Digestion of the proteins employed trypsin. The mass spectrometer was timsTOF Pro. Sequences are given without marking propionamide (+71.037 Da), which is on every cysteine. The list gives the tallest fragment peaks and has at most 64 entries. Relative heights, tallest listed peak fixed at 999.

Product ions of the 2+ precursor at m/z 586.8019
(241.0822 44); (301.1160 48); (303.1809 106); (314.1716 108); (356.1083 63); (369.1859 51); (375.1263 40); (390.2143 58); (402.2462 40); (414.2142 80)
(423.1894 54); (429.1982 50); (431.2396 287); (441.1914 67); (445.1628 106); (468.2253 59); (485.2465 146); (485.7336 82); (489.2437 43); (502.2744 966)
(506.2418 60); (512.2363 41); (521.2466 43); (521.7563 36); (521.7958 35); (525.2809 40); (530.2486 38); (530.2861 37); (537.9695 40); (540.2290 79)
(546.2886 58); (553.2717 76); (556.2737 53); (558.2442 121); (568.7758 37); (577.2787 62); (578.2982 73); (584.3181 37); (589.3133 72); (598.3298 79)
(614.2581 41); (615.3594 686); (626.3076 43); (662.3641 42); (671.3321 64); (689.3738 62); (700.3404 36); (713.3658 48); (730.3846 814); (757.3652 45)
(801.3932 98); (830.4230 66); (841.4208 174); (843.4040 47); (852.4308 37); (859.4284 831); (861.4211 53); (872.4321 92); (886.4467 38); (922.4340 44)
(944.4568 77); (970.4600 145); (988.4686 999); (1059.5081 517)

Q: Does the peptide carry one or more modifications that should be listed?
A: No modification to report.

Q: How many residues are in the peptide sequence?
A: Length: 10 residues.

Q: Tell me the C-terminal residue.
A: The residue is arginine (R).

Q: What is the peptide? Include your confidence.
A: {"LAEEDLAQQR": "99%"}

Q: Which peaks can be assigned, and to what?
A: y2 +QR at 303.1809; y3 +Q at 431.2396; y4 +A at 502.2744; y5 +L at 615.3594; y6 +D at 730.3846; y7 +E at 859.4284; y8 +E at 988.4686; y9 +A at 1059.5081; b3 +LAE at 314.1716; b5 +ED at 558.2442; b6 +L at 671.3321; y3-NH3 at 414.2142; y4-NH3 at 485.2465; y5-NH3 at 598.3298; y6-NH3 at 713.3658; y7-H2O at 841.4208; y8-H2O at 970.4600; y8-H2O^2 at 485.7336; y9-H2O^2 at 521.2466; b5-H2O at 540.2290; a5 at 530.2486; internal-EDLA at 429.1982

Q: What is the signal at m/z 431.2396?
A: m/z 431.2396 corresponds to y3, i.e. the last 3 residues (QQR), charge 1+.

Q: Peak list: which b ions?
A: b3, b5 and b6.